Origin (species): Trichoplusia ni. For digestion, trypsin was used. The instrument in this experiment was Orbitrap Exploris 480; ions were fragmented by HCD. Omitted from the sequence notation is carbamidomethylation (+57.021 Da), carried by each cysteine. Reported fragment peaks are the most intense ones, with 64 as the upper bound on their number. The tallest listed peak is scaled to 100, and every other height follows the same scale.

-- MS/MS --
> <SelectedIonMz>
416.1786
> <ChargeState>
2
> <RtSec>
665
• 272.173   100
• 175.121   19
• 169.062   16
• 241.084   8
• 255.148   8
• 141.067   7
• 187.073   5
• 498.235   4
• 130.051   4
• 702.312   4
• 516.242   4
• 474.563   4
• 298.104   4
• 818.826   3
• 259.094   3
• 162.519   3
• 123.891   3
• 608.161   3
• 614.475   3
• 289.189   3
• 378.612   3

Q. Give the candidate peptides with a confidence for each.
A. EGEEDPR
Match confidence: confident, 99%

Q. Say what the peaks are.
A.
- 175.121: y1
- 272.173: y2
- 516.242: y4
- 702.312: y6
- 187.073: b2
- 255.148: y2-NH3
- 498.235: y4-H2O
- 169.062: b2-H2O
- 298.104: b3-H2O
- 241.084: int(EE-H2O)
- 259.094: int(EE)

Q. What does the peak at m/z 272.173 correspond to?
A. The peak at m/z 272.173 is y2: the last 2 residues (PR), charge 1+.